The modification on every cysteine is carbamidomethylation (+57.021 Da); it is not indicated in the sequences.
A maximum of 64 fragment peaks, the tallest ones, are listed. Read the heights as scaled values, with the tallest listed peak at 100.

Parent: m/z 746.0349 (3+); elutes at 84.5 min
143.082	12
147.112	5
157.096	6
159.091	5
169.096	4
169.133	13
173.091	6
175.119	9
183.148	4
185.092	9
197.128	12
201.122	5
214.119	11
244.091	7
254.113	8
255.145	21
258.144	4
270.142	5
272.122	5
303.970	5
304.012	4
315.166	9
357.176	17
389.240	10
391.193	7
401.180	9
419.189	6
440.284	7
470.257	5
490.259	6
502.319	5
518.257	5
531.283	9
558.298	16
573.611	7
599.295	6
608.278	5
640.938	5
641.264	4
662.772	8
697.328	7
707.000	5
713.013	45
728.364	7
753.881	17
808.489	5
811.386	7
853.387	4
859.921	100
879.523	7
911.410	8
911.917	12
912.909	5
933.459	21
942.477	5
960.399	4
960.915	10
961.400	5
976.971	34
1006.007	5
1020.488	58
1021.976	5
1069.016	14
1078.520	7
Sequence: VPSSFPDLYDEALRDQVER
Probability: 99%
Lower-ranked matches: none close
Modifications: none; Matched intensity: 60%; Backbone bonds with an ion: 11 of 18; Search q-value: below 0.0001
Labelled peaks:
143.082	12 <unassigned>
147.112	5 <unassigned>
157.096	6 <PS-CO internal>
159.091	5 <unassigned>
169.096	4 <unassigned>
169.133	13 <a2>
173.091	6 <unassigned>
175.119	9 <y1>
183.148	4 <unassigned>
185.092	9 <PS internal>
197.128	12 <b2>
201.122	5 <unassigned>
214.119	11 <unassigned>
244.091	7 <DQ internal>
254.113	8 <PSS-H2O internal>
255.145	21 <unassigned>
258.144	4 <unassigned>
270.142	5 <unassigned>
272.122	5 <PSS internal>
303.970	5 <unassigned>
304.012	4 <unassigned>
315.166	9 <unassigned>
357.176	17 <QVE internal>
389.240	10 <unassigned>
391.193	7 <unassigned>
401.180	9 <unassigned>
419.189	6 <PSSF internal>
440.284	7 <unassigned>
470.257	5 <unassigned>
490.259	6 <unassigned>
502.319	5 <unassigned>
518.257	5 <b5>
531.283	9 <y4>
558.298	16 <y9(2+)>
573.611	7 <unassigned>
599.295	6 <unassigned>
608.278	5 <unassigned>
640.938	5 <unassigned>
641.264	4 <unassigned>
662.772	8 <unassigned>
697.328	7 <y11(2+)>
707.000	5 <unassigned>
713.013	45 <y18(3+)>
728.364	7 <unassigned>
753.881	17 <y12(2+)>
808.489	5 <unassigned>
811.386	7 <y13(2+)>
853.387	4 <unassigned>
859.921	100 <y14(2+)>
879.523	7 <unassigned>
911.410	8 <unassigned>
911.917	12 <unassigned>
912.909	5 <unassigned>
933.459	21 <y15(2+)>
942.477	5 <unassigned>
960.399	4 <unassigned>
960.915	10 <unassigned>
961.400	5 <unassigned>
976.971	34 <y16(2+)>
1006.007	5 <unassigned>
1020.488	58 <y17(2+)>
1021.976	5 <unassigned>
1069.016	14 <y18(2+)>
1078.520	7 <unassigned>

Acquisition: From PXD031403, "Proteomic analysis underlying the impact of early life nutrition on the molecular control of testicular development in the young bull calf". Sample: Bos taurus. Sample conditions: material: testes parenchyma. Proteins were cut into peptides with trypsin. Instrument and fragmentation method: Q Exactive, HCD.